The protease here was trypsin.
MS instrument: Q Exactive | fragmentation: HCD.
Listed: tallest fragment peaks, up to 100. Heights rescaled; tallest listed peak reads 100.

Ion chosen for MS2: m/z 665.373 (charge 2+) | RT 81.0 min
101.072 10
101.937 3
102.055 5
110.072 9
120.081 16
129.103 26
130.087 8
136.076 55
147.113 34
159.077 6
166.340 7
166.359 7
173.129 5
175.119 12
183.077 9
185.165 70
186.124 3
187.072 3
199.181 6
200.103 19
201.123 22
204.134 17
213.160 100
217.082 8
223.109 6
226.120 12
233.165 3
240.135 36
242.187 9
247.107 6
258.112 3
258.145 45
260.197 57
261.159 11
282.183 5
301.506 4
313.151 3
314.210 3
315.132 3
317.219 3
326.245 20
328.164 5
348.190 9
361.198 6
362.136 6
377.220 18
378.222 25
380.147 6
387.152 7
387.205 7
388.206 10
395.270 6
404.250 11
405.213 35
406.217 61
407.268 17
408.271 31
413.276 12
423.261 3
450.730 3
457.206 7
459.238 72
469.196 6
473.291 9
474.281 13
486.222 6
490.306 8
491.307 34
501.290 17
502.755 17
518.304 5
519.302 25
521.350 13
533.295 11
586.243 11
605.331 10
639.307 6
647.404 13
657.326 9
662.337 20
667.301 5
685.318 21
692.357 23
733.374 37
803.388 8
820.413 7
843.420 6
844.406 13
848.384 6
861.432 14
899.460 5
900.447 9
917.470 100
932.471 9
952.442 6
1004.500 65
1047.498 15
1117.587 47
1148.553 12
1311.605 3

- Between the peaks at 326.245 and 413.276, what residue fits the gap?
  The separation is 87.031, consistent with serine (S) at residue mass 87.032.

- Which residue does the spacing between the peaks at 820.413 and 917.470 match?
  Between the peaks lies a gap of 97.057, matching proline (P), for which the residue mass is 97.053.

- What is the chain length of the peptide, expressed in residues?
  It contains 13 residues.

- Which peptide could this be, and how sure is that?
  VLLSPQSGSLSNK, probability 0.99

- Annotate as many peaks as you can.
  [(101.072, "Q immonium"), (129.103, "y_1-H2O"), (130.087, "y_1-NH3"), (147.113, "y_1"), (185.165, "a_2"), (213.160, "b_2"), (240.135, "int. GSL-H2O"), (258.145, "int. GSL"), (261.159, "y_2"), (313.151, "int. SPQ"), (314.210, "int. LLS"), (326.245, "b_3"), (348.190, "y_3"), (395.270, "b_4-H2O"), (413.276, "b_4"), (450.730, "y_9-NH3^2+"), (459.238, "y_9^2+"), (502.755, "y_10^2+"), (605.331, "y_6"), (692.357, "y_7"), (803.388, "y_8-NH3"), (820.413, "y_8"), (899.460, "y_9-H2O"), (900.447, "y_9-NH3"), (917.470, "y_9"), (1004.500, "y_10"), (1117.587, "y_11")]
Likely interfering peptide: AQQEEVYTDAQAEESLGK, charge 3, m/z 665.98; its peaks: b_2 200.103, y_2 204.134, y_3 317.219, b_3 328.164, y_4 404.250, b_4 457.206, y_5 533.295, y_6 662.337, b_6 685.318, y_7 733.374, b_7 848.384, y_8 861.432, y_9 932.471, y_10 1047.498, y_11 1148.553, y_12 1311.605